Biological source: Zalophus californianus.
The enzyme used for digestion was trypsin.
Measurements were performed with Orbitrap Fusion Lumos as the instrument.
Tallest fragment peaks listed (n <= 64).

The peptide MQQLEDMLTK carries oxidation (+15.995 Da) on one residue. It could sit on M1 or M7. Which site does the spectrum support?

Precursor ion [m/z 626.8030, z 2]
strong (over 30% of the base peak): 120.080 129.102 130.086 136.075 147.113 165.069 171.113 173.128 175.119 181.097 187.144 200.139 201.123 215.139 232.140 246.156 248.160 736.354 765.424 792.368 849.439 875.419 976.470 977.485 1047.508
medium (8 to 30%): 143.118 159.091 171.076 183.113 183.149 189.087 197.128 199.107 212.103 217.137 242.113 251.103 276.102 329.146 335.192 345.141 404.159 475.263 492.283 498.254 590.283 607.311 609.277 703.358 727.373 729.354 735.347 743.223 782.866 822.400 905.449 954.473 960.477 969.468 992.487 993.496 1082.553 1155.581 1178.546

It is M1, and not M7, that fits b2 at 276.102, y6 at 736.354 and y7 at 849.439. The site of modification is M1; the peptide is M[Oxidation]QQLEDMLTK.

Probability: 0.99
Assignments: y1-H2O at 129.102; y1-NH3 at 130.086; y1 at 147.113; b2-CH4SO at 212.103; y2 at 248.160; b2 at 276.102; b3 at 404.159; y4-NH3 at 475.263; y4 at 492.283; y5-NH3 at 590.283; y5 at 607.311; y6 at 736.354; y7 at 849.439; y8-NH3 at 960.477